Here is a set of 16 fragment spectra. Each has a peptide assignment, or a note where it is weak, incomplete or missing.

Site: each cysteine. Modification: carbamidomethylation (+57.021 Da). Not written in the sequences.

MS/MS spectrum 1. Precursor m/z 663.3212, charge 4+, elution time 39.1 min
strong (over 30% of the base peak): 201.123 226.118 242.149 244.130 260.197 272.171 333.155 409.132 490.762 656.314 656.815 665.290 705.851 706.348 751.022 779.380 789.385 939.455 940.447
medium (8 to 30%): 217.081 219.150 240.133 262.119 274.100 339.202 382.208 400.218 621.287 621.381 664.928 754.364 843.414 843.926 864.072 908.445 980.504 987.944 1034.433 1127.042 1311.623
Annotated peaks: 244.130 -> b4²⁺; 260.197 -> y2; 382.208 -> b3-H2O; 400.218 -> b3; 490.762 -> y8²⁺; 656.314 -> y11²⁺; 656.815 -> y11²⁺ isotope; 705.851 -> y12²⁺; 706.348 -> y12²⁺ isotope; 751.022 -> y19³⁺; 779.380 -> y13²⁺; 1311.623 -> y11
Peptide: (+43.01)-DKLSGEYEKFVSEDDRNSFTLK 90%
Mods: carbamylation on the N-terminus
Error: -0.1 ppm
Share of listed intensity explained: 35%

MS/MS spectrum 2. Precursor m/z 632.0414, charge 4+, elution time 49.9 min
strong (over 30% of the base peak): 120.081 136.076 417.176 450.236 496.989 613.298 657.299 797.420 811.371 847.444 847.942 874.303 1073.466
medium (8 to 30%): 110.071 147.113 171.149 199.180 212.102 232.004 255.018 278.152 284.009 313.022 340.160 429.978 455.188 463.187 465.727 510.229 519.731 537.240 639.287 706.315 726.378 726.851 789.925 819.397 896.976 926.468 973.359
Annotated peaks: 110.071 -> H immonium; 120.081 -> F immonium; 136.076 -> Y immonium; 147.113 -> y1; 212.102 -> internal PN; 278.152 -> y2; 340.160 -> internal PNQ; 417.176 -> internal DFPG; 450.236 -> y4; 455.188 -> internal DPNQ; 510.229 -> b5; 537.240 -> b10²⁺; 613.298 -> y5; 639.287 -> b6-H2O; 657.299 -> b6; 726.378 -> y6; 797.420 -> y7; 811.371 -> b8; 926.468 -> y8; 1073.466 -> b10
Peptide: GSIHDFPGFDPNQDAEALYTAMK with an M+1 precursor 90%
Mods: none
Share of listed intensity explained: 61%

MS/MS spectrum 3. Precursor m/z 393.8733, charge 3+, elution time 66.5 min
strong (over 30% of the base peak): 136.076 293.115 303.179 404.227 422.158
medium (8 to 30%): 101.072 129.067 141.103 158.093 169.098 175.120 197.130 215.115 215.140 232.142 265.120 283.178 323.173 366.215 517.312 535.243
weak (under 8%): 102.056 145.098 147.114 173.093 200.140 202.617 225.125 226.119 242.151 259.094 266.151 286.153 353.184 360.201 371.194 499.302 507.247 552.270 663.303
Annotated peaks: 101.072 -> Q immonium; 102.056 -> E immonium; 129.067 -> internal AG; 136.076 -> Y immonium; 145.098 -> internal TA-CO; 158.093 -> y1-NH3; 173.093 -> internal TA; 175.120 -> y1; 197.130 -> internal IT-H2O; 202.617 -> y4²⁺; 215.115 -> y2-NH3; 215.140 -> internal IT; 232.142 -> y2; 242.151 -> internal LQ; 259.094 -> internal EE; 265.120 -> a2; 286.153 -> y3-NH3; 293.115 -> b2; 303.179 -> y3; 353.184 -> internal ELQ-H2O; 371.194 -> internal ELQ; 404.227 -> y4; 422.158 -> b3; 499.302 -> y5-H2O; 507.247 -> a4; 517.312 -> y5; 535.243 -> b4; 663.303 -> b5
Peptide: YEELQITAGR 70%; YQ(+0.98)ELQITAGR 20%
More than one sequence is compatible with the scan.

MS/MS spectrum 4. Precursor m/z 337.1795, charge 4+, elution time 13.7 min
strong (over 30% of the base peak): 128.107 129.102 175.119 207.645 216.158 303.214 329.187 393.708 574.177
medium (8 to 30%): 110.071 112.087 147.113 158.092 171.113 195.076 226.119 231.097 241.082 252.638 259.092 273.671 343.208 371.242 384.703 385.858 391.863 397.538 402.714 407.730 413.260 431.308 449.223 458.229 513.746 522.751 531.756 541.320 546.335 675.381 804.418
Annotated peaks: 112.087 -> R-NH3 immonium; 128.107 -> a1; 158.092 -> y1-NH3; 175.119 -> y1; 207.645 -> y3-NH3²⁺; 216.158 -> y3²⁺; 231.097 -> internal EE-CO; 241.082 -> internal EE-H2O; 259.092 -> internal EE; 273.671 -> y4²⁺; 303.214 -> y2; 329.187 -> y5-H2O²⁺; 393.708 -> y6-H2O²⁺; 397.538 -> y9³⁺; 402.714 -> y6²⁺; 431.308 -> y3; 458.229 -> y7-H2O²⁺; 522.751 -> y8-H2O²⁺; 531.756 -> y8²⁺; 546.335 -> y4; 675.381 -> y5; 804.418 -> y6
Peptide: (+42.01)-LKEEEEDKKR 99%
Mods: acetylation on the N-terminus
Error: +0.3 ppm
Share of listed intensity explained: 69%

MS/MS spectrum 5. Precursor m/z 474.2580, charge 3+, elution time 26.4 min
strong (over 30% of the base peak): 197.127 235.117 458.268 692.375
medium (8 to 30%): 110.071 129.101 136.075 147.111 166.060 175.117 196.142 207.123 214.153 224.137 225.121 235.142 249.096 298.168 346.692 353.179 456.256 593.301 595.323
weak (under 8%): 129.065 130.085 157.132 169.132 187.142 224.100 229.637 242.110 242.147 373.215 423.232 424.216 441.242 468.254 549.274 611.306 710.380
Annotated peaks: 110.071 -> H immonium; 169.132 -> internal VP-CO; 175.117 -> y1; 197.127 -> internal VP; 207.123 -> internal PH-CO; 214.153 -> a2; 224.137 -> b2-H2O; 225.121 -> b2-NH3; 229.637 -> y4²⁺; 235.117 -> internal PH; 242.147 -> b2; 298.168 -> y5²⁺; 346.692 -> y6²⁺; 353.179 -> b3-NH3; 423.232 -> b4-H2O; 424.216 -> b4-NH3; 441.242 -> b4; 458.268 -> y4; 468.254 -> precursor-NH3³⁺; 595.323 -> y5; 611.306 -> b6-H2O; 692.375 -> y6; 710.380 -> b7-H2O
Peptide: QLQATSVPHPVSR with an M+1 precursor 90%
Mods: none
Share of listed intensity explained: 74%

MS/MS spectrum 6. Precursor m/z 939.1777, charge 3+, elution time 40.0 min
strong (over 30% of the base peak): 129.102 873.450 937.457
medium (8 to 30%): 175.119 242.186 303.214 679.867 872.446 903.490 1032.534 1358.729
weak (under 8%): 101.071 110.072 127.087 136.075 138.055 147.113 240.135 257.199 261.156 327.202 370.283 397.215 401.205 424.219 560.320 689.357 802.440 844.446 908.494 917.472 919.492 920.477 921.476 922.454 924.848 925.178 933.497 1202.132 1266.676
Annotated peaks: 101.071 -> Q immonium; 129.102 -> a1; 175.119 -> y1; 257.199 -> a2; 303.214 -> y2; 327.202 -> internal PTK; 560.320 -> y4; 679.867 -> y11²⁺; 689.357 -> y5; 802.440 -> y6; 844.446 -> y21³⁺; 903.490 -> y7; 933.497 -> precursor-NH3³⁺; 1032.534 -> y8; 1202.132 -> y20²⁺; 1358.729 -> y11
Peptide: (+43.01)-LKKTETQEKNTLPTKETIEQEKR 90%
Mods: carbamylation on the N-terminus
Error: +0.9 ppm
Share of listed intensity explained: 52%

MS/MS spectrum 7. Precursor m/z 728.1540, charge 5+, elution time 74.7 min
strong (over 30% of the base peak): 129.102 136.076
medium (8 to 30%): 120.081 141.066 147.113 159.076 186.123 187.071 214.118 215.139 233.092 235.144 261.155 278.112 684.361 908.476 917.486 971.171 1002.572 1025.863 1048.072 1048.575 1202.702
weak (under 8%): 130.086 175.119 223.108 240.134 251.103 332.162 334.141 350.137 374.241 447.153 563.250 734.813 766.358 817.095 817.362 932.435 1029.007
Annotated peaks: 120.081 -> F immonium; 129.102 -> y1-H2O; 130.086 -> y1-NH3; 136.076 -> Y immonium; 147.113 -> y1; 159.076 -> a2; 186.123 -> internal NV-CO; 187.071 -> b2; 214.118 -> internal NV; 223.108 -> internal YS-CO; 233.092 -> internal YS-H2O; 251.103 -> internal YS; 261.155 -> y2; 278.112 -> internal YN; 350.137 -> b3; 374.241 -> y3; 447.153 -> b4-NH3; 563.250 -> b5; 1048.072 -> y17²⁺; 1048.575 -> y17²⁺ isotope
Peptide: GEYNVYSTFQSHEPEFDYLKSLEIEEKINK 60%

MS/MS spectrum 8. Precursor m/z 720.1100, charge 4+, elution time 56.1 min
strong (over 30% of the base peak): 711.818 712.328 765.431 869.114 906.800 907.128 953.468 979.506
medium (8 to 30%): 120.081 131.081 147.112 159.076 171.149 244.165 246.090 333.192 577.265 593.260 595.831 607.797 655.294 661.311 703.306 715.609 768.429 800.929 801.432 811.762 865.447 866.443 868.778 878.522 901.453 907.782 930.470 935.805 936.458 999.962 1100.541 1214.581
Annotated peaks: 120.081 -> F immonium; 131.081 -> a2; 147.112 -> y1; 159.076 -> b2; 595.831 -> y11²⁺; 715.609 -> precursor-H2O⁴⁺; 765.431 -> y7; 868.778 -> y24³⁺; 869.114 -> y24³⁺ isotope; 878.522 -> y8; 907.128 -> y25³⁺
Peptide: ASN(+0.98)GDAWVEAHGKLYSPSQIGAFVLMK 55%

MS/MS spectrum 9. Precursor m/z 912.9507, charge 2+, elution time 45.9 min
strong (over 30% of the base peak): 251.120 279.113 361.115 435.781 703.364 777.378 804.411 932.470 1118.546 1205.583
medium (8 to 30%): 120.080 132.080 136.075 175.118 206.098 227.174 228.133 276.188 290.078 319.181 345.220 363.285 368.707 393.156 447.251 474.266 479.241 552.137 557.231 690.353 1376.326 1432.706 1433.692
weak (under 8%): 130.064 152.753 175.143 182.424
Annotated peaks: 120.080 -> F immonium; 175.118 -> y1; 228.133 -> internal IGG; 251.120 -> a2; 279.113 -> b2; 345.220 -> y3; 474.266 -> y4; 703.364 -> y6; 804.411 -> y7; 932.470 -> y8; 1118.546 -> y9; 1205.583 -> y10; 1432.706 -> y13
Peptide: MFIGGLSWQTTQEGLR with an M+1 precursor 90%
Mods: none
Share of listed intensity explained: 58%

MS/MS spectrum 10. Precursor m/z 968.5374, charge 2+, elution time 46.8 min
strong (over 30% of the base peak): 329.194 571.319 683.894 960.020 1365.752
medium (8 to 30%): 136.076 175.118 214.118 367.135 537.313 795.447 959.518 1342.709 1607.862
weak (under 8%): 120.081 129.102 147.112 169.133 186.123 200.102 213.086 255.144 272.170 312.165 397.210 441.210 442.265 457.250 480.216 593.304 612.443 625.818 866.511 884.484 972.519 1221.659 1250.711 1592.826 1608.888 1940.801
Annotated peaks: 175.118 -> y1; 255.144 -> y2-NH3; 272.170 -> y2; 312.165 -> y3-NH3; 329.194 -> y3; 457.250 -> y4; 960.020 -> precursor-NH3²⁺
Peptide: (+43.01)-REIEGRAIRLELQGPR 90%
Mods: carbamylation on the N-terminus
Error: -8.3 ppm
Share of listed intensity explained: 21%

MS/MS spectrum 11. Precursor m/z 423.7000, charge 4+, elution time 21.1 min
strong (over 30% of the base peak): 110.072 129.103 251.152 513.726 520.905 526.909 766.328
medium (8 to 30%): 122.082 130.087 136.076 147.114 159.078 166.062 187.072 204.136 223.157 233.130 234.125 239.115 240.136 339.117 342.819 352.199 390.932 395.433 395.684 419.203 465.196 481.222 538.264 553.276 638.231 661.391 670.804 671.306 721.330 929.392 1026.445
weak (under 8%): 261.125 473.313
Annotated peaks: 110.072 -> H immonium; 136.076 -> Y immonium; 223.157 -> a2; 251.152 -> b2; 352.199 -> b3; 538.264 -> b5; 670.804 -> b12-NH3²⁺; 671.306 -> b12-NH3²⁺ isotope
Peptide: IHTGEKPYVCGDCR 60%

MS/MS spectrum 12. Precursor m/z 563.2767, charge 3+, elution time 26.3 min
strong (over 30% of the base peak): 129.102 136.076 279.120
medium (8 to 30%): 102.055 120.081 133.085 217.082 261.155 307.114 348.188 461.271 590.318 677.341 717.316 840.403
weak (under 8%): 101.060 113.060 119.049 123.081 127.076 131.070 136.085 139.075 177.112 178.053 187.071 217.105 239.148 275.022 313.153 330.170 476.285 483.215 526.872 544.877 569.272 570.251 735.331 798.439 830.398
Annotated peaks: 102.055 -> a1; 120.081 -> F immonium; 129.102 -> y1-H2O; 136.076 -> Y immonium; 187.071 -> b2; 217.082 -> internal SE; 261.155 -> y2; 330.170 -> y6-H2O²⁺; 348.188 -> y3; 461.271 -> y4; 476.285 -> internal KSFL; 483.215 -> b5-H2O; 570.251 -> b6-H2O; 590.318 -> y5; 677.341 -> y6; 717.316 -> b7-H2O; 735.331 -> b7; 830.398 -> b8-H2O; 840.403 -> y7
Peptide: EGGQ(+0.98)KSFLYSELSNK 99%
Mods: deamidation on Q4
Error: -1.1 ppm
Share of listed intensity explained: 68%

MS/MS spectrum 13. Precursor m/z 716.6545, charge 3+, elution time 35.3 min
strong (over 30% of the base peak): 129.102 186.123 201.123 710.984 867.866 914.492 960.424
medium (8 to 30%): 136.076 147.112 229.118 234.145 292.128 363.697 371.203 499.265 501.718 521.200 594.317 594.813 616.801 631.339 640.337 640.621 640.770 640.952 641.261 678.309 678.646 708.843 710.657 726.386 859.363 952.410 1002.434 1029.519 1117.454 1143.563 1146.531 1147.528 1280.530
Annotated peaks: 129.102 -> y1-H2O; 136.076 -> Y immonium; 147.112 -> y1; 186.123 -> internal GK; 201.123 -> a2; 229.118 -> b2; 234.145 -> y2; 371.203 -> y3; 499.265 -> y4; 501.718 -> y8²⁺; 640.337 -> b6; 640.621 -> y16³⁺; 640.770 -> y10²⁺; 640.952 -> y16³⁺ isotope; 678.309 -> y17³⁺; 678.646 -> y17³⁺ isotope; 710.657 -> precursor-H2O³⁺; 710.984 -> precursor-NH3³⁺; 859.363 -> y14-NH3²⁺; 867.866 -> y14²⁺; 960.424 -> y16²⁺; 1002.434 -> y8; 1117.454 -> y9; 1146.531 -> b10; 1147.528 -> b10 isotope; 1280.530 -> y10
Peptide: DIGKPEVEYDCDN(+0.98)LQHSK 90%; DIGKPEVEYDCDNLQ(+0.98)HSK 10%
The doubt is over which residue is modified.
Mods: deamidation on N13
Error: -2.8 ppm
Share of listed intensity explained: 75%

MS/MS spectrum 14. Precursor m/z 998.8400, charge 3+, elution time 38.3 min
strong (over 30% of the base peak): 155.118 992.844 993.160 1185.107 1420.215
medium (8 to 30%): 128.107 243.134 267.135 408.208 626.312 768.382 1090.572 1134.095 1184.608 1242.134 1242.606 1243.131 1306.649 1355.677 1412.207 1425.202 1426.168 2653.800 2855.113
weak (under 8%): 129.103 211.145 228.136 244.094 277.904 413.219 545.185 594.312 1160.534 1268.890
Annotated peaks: 128.107 -> a1; 129.103 -> y1-H2O; 228.136 -> internal VQ; 244.094 -> internal QD; 267.135 -> b2-H2O; 408.208 -> y4; 594.312 -> y6; 626.312 -> y13-NH3²⁺; 768.382 -> y8; 992.844 -> precursor-H2O³⁺; 993.160 -> precursor-NH3³⁺; 1090.572 -> y23²⁺; 1134.095 -> y24²⁺; 1184.608 -> y25²⁺; 1242.134 -> y26²⁺; 1355.677 -> y28²⁺; 1420.215 -> y29²⁺
Peptide: (+42.01)-IEVQDTSGGTTALRPSASTQALSSSVSSSK 90%
Mods: acetylation on the N-terminus
Error: +6.4 ppm
Share of listed intensity explained: 55%

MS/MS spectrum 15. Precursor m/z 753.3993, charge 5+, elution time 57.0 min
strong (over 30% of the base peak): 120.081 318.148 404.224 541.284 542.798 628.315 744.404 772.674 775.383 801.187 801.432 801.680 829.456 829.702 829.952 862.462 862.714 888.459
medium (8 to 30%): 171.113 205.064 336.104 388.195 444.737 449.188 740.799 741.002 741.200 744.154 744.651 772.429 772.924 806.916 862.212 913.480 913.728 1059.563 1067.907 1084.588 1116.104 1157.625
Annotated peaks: 120.081 -> F immonium; 171.113 -> b2; 318.148 -> b3; 336.104 -> internal GM(+15.99)M; 388.195 -> y7²⁺; 404.224 -> y4; 444.737 -> y8²⁺; 449.188 -> b4; 541.284 -> y5; 542.798 -> y10²⁺; 628.315 -> y6; 775.383 -> y7; 888.459 -> y8; 1067.907 -> y29³⁺; 1084.588 -> y10
Peptide: LGM(+15.99)MIDLSYASDTLIRRVLEVSQAPVIFSHSAAR 80%; LGMM(+15.99)IDLSYASDTLIRRVLEVSQAPVIFSHSAAR 10%
The doubt is over which residue is modified.

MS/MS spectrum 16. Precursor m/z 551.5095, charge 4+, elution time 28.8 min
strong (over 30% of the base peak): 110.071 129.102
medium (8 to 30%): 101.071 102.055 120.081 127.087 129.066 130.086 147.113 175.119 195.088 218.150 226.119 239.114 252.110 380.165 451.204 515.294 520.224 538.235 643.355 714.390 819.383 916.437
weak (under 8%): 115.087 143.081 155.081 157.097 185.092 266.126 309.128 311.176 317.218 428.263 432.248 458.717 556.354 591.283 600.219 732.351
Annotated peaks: 101.071 -> internal GA-CO; 102.055 -> E immonium; 110.071 -> H immonium; 115.087 -> internal AA-CO; 129.066 -> internal GA; 129.102 -> y1-H2O; 130.086 -> y1-NH3; 143.081 -> internal AA; 147.113 -> y1; 157.097 -> internal SP-CO; 185.092 -> internal SP; 195.088 -> internal GH; 218.150 -> y2; 252.110 -> b3; 266.126 -> internal HGA; 309.128 -> b4; 317.218 -> y3; 380.165 -> b5; 432.248 -> y4; 451.204 -> b6; 458.717 -> y10²⁺; 520.224 -> b7-H2O; 538.235 -> b7; 591.283 -> y13²⁺; 732.351 -> y8; 819.383 -> y9; 916.437 -> y10
Peptide: GGHGAASPSEK(+43.01)GAHPSGGADDVAK 95%
Mods: carbamylation on K11
Error: +1.8 ppm
Share of listed intensity explained: 72%

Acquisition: Species sampled: Homo sapiens. The peptides come from proteins digested with trypsin. Fragmentation by HCD.